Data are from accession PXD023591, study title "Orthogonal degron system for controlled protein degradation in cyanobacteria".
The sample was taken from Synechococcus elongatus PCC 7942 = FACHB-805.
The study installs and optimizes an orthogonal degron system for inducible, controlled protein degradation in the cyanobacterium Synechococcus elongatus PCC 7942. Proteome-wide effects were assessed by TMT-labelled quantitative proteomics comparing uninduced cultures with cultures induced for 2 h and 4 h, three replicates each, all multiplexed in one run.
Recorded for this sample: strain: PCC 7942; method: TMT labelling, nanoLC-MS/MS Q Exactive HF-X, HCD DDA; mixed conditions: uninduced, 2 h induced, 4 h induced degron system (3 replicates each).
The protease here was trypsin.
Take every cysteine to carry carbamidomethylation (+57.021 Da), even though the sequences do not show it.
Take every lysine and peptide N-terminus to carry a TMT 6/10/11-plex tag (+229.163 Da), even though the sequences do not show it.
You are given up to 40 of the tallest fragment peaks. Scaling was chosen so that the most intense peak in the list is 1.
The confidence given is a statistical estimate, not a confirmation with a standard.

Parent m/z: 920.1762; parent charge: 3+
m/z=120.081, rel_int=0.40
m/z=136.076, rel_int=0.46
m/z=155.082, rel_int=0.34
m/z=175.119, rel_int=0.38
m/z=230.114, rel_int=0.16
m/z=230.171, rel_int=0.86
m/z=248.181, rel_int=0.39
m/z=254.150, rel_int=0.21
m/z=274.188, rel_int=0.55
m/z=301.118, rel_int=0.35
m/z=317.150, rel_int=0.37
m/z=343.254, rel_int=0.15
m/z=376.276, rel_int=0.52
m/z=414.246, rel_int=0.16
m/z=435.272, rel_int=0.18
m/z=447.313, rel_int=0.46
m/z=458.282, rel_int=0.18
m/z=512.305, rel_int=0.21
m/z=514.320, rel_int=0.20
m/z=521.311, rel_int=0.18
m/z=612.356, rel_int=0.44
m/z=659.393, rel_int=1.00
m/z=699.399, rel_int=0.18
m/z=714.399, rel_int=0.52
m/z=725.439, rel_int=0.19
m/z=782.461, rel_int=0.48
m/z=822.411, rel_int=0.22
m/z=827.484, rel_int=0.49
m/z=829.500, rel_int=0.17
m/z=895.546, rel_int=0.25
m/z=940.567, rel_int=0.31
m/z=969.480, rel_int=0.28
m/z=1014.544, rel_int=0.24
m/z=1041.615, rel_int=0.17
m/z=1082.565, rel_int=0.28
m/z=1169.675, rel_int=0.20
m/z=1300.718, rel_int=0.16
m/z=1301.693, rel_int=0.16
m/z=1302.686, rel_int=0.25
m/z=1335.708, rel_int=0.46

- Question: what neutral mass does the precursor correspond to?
  2757.507 Da, the result of (m/z minus 1.00728) times 3.

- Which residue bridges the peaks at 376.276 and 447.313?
  The gap comes to 71.037. The residue that fits is alanine (A), residue mass 71.037.

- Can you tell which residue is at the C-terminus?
  K = lysine.

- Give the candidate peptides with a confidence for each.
  1) ENLQLLTQMIGQMEAGLPDAK: 90%

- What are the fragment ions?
  cleaved tag: 230.171
y1: 376.276
y2: 447.313
y4: 659.393
b4: 714.399
b5: 827.484
y6: 829.500
b6: 940.567
y17-NH3++: 1014.544
b7: 1041.615
b8: 1169.675
b9: 1300.718

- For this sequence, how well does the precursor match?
  Taking 920.1676 as the calculated m/z, the error equals +9.3 ppm.

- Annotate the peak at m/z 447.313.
  The ion at m/z 447.313 is y2, corresponding to the last 2 residues (AK), charge 1+.

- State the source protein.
  histidine kinase (Synpcc7942_1014, Q31PH5), residues 19 to 39; the same sequence is also encoded elsewhere (other genes: 1).

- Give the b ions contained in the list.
  b4, b5, b6, b7, b8 and b9.